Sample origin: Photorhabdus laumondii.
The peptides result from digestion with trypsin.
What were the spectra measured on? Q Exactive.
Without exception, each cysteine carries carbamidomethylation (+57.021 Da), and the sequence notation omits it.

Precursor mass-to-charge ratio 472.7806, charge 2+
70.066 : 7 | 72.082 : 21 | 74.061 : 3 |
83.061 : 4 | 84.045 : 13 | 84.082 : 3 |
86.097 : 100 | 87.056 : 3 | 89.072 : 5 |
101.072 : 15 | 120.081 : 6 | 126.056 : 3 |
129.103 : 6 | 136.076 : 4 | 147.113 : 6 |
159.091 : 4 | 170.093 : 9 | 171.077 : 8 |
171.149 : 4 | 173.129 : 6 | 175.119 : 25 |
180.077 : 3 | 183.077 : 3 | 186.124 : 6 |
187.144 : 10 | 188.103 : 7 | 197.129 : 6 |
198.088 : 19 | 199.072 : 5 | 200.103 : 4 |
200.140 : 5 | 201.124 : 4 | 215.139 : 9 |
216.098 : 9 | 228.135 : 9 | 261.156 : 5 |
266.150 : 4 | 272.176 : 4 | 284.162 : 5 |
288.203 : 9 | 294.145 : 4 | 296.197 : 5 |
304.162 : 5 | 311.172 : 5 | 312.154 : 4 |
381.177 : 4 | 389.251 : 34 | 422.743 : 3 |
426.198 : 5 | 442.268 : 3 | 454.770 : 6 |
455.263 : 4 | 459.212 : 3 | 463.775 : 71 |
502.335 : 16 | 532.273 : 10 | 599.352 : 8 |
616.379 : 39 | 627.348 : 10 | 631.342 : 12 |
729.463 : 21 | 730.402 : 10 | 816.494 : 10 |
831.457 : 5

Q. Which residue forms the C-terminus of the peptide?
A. Residue: arginine (R).

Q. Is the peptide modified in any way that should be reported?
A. No modification to report.

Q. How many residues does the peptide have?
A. Its length is 8 residues.

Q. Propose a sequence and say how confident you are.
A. QSINITLR 0.99

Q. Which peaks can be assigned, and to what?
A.
175.12 → y1+
288.20 → y2+
389.25 → y3+
502.34 → y4+
616.38 → y5+
729.46 → y6+
816.49 → y7+
216.10 → b2+
599.35 → y5-NH3+
198.09 → b2-H2O+
199.07 → b2-NH3+
311.17 → b3-H2O+
312.15 → b3-NH3+
426.20 → b4-NH3+
101.07 → a1+
188.10 → a2+
463.78 → precursor-H2O++
173.13 → internal SI-CO
187.14 → internal IT-CO
197.13 → internal IT-H2O
200.14 → internal IN-CO
201.12 → internal SI
215.14 → internal IT
228.14 → internal IN
442.27 → internal INIT
74.06 → imm(T)
84.05 → imm(Q-NH3)
86.10 → imm(L/I)
87.06 → imm(N)

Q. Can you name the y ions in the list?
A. y1, y2, y3, y4, y5, y6 and y7.